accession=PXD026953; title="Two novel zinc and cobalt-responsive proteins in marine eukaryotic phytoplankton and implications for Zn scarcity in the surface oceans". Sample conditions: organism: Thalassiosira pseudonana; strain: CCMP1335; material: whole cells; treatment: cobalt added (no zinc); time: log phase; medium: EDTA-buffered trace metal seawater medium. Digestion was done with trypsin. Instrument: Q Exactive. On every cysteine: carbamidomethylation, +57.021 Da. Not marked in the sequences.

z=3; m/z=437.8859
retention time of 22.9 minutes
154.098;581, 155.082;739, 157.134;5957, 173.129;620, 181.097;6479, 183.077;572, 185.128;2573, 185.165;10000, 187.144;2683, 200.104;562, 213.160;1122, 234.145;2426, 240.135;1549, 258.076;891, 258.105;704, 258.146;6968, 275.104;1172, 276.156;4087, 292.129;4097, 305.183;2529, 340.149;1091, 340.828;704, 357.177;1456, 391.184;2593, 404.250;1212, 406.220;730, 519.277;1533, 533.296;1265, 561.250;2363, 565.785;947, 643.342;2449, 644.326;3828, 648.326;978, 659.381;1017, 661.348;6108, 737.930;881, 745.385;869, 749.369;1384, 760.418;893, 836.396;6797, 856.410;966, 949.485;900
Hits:
  YQALSTEKDEK, probability 99%
Mods: none
Calculated mass: 1310.6354 Da
Precursor mass error: +0.4 ppm
Bonds covered: 8 of 10
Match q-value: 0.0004
Protein match: Thioredoxin domain-containing protein (THAPSDRAFT_28842, B8C4S9)
Position in protein: 132-142
Neutral mass: 1310.636 Da
Residues whose order the peaks leave open: Y1-Q2, E10-K11
Fragment annotation: y_2-H2O = 258.146, b_2-NH3 = 275.104, y_2 = 276.156, b_2 = 292.129, y_3 = 391.184, y_4 = 519.277, y_10-H2O^2 = 565.785, y_5 = 648.326, y_6 = 749.369, y_7 = 836.396, y_8 = 949.485